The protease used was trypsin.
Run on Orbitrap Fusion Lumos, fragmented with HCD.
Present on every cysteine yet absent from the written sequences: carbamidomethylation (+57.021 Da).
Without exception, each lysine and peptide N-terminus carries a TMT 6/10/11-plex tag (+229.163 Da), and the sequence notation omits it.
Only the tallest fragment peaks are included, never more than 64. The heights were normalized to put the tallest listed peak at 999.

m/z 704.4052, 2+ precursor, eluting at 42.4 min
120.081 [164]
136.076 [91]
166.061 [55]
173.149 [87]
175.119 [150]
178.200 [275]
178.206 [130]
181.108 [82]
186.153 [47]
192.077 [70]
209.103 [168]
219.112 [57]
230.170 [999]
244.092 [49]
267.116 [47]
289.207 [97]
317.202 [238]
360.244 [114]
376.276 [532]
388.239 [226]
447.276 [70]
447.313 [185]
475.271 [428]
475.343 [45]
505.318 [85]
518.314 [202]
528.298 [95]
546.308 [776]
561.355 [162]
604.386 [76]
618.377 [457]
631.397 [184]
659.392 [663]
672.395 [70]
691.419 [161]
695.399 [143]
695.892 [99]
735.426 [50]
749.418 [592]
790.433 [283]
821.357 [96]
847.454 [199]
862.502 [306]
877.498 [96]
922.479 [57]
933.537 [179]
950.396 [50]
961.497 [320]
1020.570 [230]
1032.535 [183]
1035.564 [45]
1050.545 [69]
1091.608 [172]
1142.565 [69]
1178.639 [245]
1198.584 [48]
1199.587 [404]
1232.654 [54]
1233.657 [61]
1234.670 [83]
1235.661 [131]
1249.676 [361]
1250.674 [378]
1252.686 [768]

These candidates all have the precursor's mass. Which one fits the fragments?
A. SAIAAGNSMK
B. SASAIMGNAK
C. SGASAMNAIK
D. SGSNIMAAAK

B

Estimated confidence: very strong, 99%
Labelled peaks:
mz,ion
376.276,y1 +K
447.313,y2 +A
561.355,y3 +N
618.377,y4 +G
749.418,y5 +M
862.502,y6 +I
933.537,y7 +A
1020.570,y8 +S
1091.608,y9 +A
317.202,b1 +S
388.239,b2 +A
475.271,b3 +S
546.308,b4 +A
659.392,b5 +I
790.433,b6 +M
847.454,b7 +G
961.497,b8 +N
1032.535,b9 +A
528.298,b4-H2O
289.207,a1
360.244,a2
447.276,a3
518.314,a4
631.397,a5
695.399,p-H2O²⁺
695.892,p-NH3²⁺
230.170,cleaved tag